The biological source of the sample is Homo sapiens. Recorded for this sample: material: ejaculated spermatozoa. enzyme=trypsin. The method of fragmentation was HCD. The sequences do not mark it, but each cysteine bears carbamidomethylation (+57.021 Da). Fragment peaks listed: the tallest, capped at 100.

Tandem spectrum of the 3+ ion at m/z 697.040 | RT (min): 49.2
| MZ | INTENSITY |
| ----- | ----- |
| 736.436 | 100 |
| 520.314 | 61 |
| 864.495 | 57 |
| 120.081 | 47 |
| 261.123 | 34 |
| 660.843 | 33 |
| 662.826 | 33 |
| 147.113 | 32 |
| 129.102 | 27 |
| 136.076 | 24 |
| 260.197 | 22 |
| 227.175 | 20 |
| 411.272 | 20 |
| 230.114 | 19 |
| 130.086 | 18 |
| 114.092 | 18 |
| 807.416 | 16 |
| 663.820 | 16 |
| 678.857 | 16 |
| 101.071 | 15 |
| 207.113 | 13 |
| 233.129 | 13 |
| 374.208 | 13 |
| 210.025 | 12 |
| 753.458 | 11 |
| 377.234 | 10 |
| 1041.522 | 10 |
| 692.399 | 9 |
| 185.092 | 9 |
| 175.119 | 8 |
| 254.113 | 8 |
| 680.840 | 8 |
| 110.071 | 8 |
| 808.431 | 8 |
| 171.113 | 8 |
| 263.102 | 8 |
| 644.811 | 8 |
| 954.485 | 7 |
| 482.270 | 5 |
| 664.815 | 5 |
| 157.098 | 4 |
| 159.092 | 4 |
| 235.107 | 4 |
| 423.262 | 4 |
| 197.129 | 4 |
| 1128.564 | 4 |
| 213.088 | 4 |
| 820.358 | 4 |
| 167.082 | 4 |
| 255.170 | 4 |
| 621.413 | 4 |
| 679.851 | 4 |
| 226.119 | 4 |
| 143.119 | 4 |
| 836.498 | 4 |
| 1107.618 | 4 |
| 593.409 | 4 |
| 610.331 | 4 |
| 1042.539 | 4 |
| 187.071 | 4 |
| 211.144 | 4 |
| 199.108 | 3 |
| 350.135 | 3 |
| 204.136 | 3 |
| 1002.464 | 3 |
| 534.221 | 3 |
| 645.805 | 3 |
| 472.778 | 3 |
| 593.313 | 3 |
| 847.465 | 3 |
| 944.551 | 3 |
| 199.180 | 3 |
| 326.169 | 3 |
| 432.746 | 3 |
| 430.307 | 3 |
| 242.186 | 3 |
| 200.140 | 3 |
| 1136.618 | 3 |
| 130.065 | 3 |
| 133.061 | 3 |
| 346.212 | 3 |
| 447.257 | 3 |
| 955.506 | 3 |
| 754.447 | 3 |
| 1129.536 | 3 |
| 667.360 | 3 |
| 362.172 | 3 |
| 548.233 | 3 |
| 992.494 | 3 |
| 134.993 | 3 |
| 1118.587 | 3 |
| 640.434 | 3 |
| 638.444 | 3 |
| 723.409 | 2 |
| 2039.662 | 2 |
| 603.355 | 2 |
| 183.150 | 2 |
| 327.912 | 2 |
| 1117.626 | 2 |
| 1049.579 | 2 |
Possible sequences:
1) [+42.0106]-VIRPLDQPSSFDATPYIK (99%)
Mods: acetylation on the N-terminus; Molecular formula: C96H149N23O29; Calculated mass: 2088.0892 Da; Share of listed intensity explained: 66%; Cleavages seen: 13 of 17; Protein's organism: Homo sapiens; Residues the ladder does not order: V1-I2, P4-L5, F11-D12, A13-T14
Ion assignments: y1 (147.113), y2 (260.197), y3 (423.262), y4 (520.314), y6 (692.399), y8 (954.485), y9 (1041.522), y10 (1128.564), b2 (255.170), b3 (411.272), b5 (621.413), b6 (736.436), b7 (864.495), b7 2+ (432.746), y1-H2O (129.102), y1-NH3 (130.086), y2-H2O (242.186), y5-H2O (603.355), b7-NH3 (847.465), b10-NH3 (1118.587), a1 (114.092), a2 (227.175), a7 (836.498), internal PS-CO (157.098), internal PS-H2O (167.082), internal TP-CO (171.113), internal PL-CO (183.150), internal PS (185.092), internal DA (187.071), internal TP (199.108), internal SF-CO (207.113), internal PL (211.144), internal QP (226.119), internal PY-CO (233.129), internal SF (235.107), internal PY (261.123), internal FD (263.102), internal PLD (326.169), internal SFD (350.135), internal TPY (362.172), internal PYI (374.208), internal RPLD (482.270), internal PSSFD (534.221), immonium Q (101.071), immonium F (120.081), immonium Y (136.076)